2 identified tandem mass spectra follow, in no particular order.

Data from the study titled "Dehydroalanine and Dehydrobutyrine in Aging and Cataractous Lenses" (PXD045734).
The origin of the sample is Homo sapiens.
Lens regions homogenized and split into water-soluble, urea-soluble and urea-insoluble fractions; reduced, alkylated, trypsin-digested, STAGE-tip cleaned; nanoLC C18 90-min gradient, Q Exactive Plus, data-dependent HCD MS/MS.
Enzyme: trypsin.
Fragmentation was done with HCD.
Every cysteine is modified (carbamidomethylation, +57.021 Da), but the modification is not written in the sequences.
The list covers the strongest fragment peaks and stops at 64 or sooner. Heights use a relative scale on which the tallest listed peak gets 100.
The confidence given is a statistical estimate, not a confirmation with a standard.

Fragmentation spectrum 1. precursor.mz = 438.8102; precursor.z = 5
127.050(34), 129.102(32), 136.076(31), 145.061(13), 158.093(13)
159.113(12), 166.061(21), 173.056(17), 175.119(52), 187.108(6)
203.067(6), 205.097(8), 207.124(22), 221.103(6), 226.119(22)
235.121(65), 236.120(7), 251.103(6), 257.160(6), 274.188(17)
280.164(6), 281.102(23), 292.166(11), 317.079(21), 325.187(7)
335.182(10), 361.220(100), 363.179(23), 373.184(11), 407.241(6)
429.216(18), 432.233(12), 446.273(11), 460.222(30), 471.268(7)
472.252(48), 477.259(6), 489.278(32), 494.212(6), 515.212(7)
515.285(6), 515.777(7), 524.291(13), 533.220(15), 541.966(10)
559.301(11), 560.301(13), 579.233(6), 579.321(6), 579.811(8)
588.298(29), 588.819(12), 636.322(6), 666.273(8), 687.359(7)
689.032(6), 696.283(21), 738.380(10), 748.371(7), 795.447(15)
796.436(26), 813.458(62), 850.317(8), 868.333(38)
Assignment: GDYKDSSDFGAPHPQVQSVR (very high, 99%)
Chemical formula: C94H140N28O33 | Monoisotopic mass: 2189.0138 Da | Intensity explained: 64% | Order not fixed by the main ion series: G1-D2, Y3-S6, S7-D8, F9-A11, P12-H13, P14-V16
Marked peaks:
  136.08 immonium Y
  145.06 a2+
  158.09 y1-NH3+
  159.11 int(SV-CO)
  173.06 b2+
  175.12 y1+
  187.11 int(SV)
  203.07 int(DS)
  205.10 int(FG)
  207.12 int(PH-CO)
  226.12 int(PQ)
  235.12 int(PH)
  257.16 y2-NH3+
  274.19 y2+
  292.17 int(YK)
  325.19 int(PQV)
  361.22 y3+
  363.18 int(HPQ)
  471.27 y4-H2O+
  472.25 y4-NH3+
  489.28 y4+
  515.29 y9-H2O++
  515.78 y9-NH3++
  524.29 y9++
  559.30 int(PHPQV)
  579.81 y11-NH3++
  666.27 b6+
  687.36 int(PHPQVQ)
  795.45 y7-H2O+
  796.44 y7-NH3+
  813.46 y7+
  850.32 b8-H2O+
  868.33 b8+

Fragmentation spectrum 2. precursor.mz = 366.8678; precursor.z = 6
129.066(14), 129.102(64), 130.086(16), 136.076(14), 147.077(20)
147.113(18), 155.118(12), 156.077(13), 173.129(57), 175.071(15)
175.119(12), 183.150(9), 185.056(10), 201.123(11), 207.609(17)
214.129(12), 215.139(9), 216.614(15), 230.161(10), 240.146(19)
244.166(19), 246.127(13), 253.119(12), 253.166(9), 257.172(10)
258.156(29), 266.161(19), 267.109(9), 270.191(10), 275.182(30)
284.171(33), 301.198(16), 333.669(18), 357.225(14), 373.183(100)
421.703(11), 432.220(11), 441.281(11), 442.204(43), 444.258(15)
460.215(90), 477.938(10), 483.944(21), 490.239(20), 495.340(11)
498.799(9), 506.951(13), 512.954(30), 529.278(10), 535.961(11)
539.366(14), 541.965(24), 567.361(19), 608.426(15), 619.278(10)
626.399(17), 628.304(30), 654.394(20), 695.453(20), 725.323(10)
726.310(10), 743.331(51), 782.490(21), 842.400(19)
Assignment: RTDSLSSLRPIKVDSQEHK (very high, 99%)
Chemical formula: C92H158N30O32 | Monoisotopic mass: 2195.1658 Da | Intensity explained: 63% | Order not fixed by the main ion series: R1-T2, L8-K12, S15-E17
Marked peaks:
  129.10 y1-H2O+
  130.09 y1-NH3+
  147.08 int(SS-CO)
  147.11 y1+
  173.13 int(SL-CO)
  175.07 int(SS)
  201.12 int(SL)
  230.16 a2+
  240.15 b2-H2O+
  258.16 b2+
  266.16 y2-H2O+
  267.11 int(EH)
  270.19 int(LR)
  284.17 y2+
  357.23 int(SLR)
  373.18 b3+
  421.70 y7++
  432.22 a4+
  442.20 b4-H2O+
  444.26 int(SSLR)
  460.22 b4+
  483.94 y12+++
  495.34 int(RPIK)
  512.95 y13+++
  541.97 y14+++
  628.30 y5+
  725.32 y6-H2O+
  726.31 y6-NH3+
  743.33 y6+
  842.40 y7+